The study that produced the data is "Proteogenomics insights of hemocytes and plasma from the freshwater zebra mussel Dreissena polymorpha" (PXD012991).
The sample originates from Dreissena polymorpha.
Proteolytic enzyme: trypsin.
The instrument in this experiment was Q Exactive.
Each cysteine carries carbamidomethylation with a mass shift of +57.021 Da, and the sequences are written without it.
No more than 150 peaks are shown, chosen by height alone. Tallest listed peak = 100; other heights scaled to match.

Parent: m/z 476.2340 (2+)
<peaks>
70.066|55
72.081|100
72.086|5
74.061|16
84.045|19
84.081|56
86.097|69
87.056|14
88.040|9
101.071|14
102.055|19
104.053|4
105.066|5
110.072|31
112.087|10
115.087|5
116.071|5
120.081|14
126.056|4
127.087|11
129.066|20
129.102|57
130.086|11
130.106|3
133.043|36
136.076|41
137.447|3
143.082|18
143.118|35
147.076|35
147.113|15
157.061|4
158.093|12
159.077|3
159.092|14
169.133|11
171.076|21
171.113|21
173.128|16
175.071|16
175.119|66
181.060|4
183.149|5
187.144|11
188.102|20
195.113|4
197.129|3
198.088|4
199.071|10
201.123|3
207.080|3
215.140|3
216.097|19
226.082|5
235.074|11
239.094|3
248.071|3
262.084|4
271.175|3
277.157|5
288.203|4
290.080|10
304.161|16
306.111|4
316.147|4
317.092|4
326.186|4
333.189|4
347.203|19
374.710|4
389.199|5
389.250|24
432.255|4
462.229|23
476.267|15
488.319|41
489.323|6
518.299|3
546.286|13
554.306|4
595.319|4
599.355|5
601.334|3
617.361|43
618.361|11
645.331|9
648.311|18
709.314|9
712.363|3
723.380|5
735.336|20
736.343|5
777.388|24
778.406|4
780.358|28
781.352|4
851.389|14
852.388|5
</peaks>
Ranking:
* SSCEVTIR | 0.98
Molecular formula: C37H66N12O15S
Calculated monoisotopic mass: 950.4491 Da
Precursor mass error: +4.5 ppm
Bond coverage: 6 of 7
Observed mass: 950.453 Da
Peaks accounted for:
m/z 175.119: y1 +R
m/z 288.203: y2 +I
m/z 389.250: y3 +T
m/z 488.319: y4 +V
m/z 617.361: y5 +E
m/z 777.388: y6 +C
m/z 389.199: y6(2+)
m/z 175.071: b2 +SS
m/z 158.093: y1-NH3
m/z 271.175: y2-NH3
m/z 599.355: y5-H2O
m/z 157.061: b2-H2O
m/z 317.092: b3-H2O
m/z 147.076: a2
m/z 72.081: imm. V
m/z 74.061: imm. T
m/z 84.045: imm. E-H2O
m/z 86.097: imm. L/I
m/z 102.055: imm. E
m/z 112.087: imm. R-NH3
m/z 133.043: imm. C(cam)
m/z 489.323: y4 M+1
m/z 618.361: y5 M+1